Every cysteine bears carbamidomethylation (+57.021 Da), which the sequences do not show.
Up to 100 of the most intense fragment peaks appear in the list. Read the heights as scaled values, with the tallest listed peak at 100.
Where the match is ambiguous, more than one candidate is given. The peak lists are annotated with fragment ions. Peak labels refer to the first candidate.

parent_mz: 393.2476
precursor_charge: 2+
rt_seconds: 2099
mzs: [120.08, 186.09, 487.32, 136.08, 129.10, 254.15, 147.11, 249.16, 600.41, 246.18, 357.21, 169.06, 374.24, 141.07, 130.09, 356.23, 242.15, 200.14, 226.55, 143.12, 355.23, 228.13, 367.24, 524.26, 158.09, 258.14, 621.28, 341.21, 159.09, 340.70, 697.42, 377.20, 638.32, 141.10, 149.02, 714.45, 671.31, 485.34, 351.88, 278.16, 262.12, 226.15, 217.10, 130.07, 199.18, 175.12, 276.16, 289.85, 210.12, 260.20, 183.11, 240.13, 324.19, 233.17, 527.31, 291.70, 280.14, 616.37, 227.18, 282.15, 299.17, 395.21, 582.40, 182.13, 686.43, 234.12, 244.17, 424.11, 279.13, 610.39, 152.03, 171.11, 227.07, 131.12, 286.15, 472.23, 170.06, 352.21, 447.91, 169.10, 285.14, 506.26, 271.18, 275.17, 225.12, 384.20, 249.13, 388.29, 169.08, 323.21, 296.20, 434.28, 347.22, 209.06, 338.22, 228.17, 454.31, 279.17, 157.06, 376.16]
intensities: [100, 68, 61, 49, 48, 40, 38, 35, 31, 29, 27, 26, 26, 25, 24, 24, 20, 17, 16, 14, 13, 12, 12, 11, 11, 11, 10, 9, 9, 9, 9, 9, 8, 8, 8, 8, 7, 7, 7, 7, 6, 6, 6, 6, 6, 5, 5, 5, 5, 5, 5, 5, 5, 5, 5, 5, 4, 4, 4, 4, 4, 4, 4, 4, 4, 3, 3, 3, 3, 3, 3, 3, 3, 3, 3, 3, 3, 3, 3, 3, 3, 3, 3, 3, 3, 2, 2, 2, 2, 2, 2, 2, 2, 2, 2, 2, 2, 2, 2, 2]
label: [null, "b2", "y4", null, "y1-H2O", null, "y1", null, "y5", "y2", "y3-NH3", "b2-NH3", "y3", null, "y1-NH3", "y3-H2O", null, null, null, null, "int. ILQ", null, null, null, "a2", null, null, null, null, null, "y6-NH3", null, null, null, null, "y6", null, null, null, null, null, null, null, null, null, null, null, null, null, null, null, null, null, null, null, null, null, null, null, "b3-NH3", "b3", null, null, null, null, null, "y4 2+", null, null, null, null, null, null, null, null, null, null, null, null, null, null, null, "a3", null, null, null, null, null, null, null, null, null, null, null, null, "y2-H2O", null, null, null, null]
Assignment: ANILQVK
Match confidence: firm, 99%
Calculated mass: 784.4807 Da | Precursor mass error: -0.1 ppm | Share of listed intensity explained: 41% | Cleavages seen: 6 of 6 | Protein: ABC-type dipeptide/oligopeptide/nickel transport system, permease component (Ferpe_0612, H9UB49) | Protein positions: 189-195 | Species: Fervidobacterium pennivorans | Measured neutral mass: 784.481 Da

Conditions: In terms of species, the sample is from Fervidobacterium pennivorans DSM 9078. Sample conditions: strain: DSM 9078; genome: CP003260. Enzyme used for proteolysis: trypsin. MS/MS acquired on Orbitrap Exploris 480.